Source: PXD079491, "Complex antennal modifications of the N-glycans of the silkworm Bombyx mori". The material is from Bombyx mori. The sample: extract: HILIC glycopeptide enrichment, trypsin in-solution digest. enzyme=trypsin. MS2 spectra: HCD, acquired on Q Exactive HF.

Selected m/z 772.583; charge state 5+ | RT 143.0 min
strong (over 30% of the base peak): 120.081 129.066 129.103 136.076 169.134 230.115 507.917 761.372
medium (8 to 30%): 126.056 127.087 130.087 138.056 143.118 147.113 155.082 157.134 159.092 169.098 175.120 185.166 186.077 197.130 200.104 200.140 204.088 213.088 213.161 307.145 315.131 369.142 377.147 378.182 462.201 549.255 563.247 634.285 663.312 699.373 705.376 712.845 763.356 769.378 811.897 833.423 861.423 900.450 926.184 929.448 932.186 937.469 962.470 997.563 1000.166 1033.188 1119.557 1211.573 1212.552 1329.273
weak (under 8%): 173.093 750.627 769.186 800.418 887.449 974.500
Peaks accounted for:
147.113  y1
307.145  y2
378.182  y3
800.418  y7
937.469  y8
549.255  y9^2+
663.312  y11^2+
712.845  y12^2+
761.372  y13^2+
507.917  y13^3+
811.897  y14^2+
1211.573  y22^2+
929.448  y25^3+
962.470  y26^3+
1000.166  y27^3+
1033.188  y28^3+
129.066  b2
200.104  b3
315.131  b4
462.201  b5
563.247  b6
634.285  b7
974.500  b10
129.103  y1-18
130.087  y1-17
127.087  PG-28 internal
155.082  PG internal
169.134  PV-28 internal
173.093  TA internal
185.166  VI-28 internal
197.130  PV internal
213.161  VI internal
120.081  imm(F)
136.076  imm(Y)
Proposed peptide: GAADFTAQVIVLNHPGQISN(-nh3)GYTPVLDC(cam)HTAHIAC(cam)K
Confidence: 40%
Close rivals: GAADFTAQVIVLNHPGQ(-nh3)ISNGYTPVLDC(cam)HTAHIAC(cam)K, probability 25%
These differ only in where the modification sits.
Observed mass: 3857.879 Da